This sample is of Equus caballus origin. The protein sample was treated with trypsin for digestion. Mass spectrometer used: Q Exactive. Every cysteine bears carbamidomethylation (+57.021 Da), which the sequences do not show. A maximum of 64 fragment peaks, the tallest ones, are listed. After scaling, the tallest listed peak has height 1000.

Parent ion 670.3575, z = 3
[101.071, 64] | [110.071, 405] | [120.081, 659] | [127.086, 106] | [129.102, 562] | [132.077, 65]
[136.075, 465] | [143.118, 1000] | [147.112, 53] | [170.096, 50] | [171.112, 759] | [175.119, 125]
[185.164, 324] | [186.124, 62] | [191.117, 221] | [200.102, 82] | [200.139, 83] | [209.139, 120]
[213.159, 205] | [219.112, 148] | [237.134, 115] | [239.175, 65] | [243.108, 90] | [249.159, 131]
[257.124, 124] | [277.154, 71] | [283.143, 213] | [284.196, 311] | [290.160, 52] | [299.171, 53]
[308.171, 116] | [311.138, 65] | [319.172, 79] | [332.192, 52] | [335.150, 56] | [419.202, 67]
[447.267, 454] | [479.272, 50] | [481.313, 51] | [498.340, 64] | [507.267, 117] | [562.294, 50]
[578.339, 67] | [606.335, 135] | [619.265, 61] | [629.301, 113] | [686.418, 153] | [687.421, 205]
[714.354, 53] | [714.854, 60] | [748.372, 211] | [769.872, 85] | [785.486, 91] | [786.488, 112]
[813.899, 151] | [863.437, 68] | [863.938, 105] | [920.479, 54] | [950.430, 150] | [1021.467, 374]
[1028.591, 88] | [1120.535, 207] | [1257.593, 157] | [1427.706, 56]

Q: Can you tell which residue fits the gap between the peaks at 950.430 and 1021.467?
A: The step is 71.037; alanine (A) has residue mass 71.037 and matches it.

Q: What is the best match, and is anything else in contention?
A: AVLVAQGLHVASDWDSRGK [almost certain]

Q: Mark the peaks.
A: y1 147.112 | y4 447.267 | y5 562.294 | y6 748.372 | y8 950.430 | y9 1021.467 | y10 1120.535 | y11 1257.593 | y11²⁺ 629.301 | y13 1427.706 | y13²⁺ 714.354 | y15²⁺ 813.899 | y16²⁺ 863.437 | b2 171.112 | b3 284.196 | y1-H2O 129.102 | y2-H2O 186.124 | y14-NH3²⁺ 769.872 | a2 143.118 | internal-VL-CO 185.164 | internal-AQ 200.102 | internal-HV-CO 209.139 | internal-VL 213.159 | internal-HV 237.134 | internal-AQG 257.124 | internal-VAQ 299.171 | internal-GLH 308.171 | imm Q 101.071 | imm H 110.071 | y13²⁺ M+1 714.854 | y16²⁺ M+1 863.938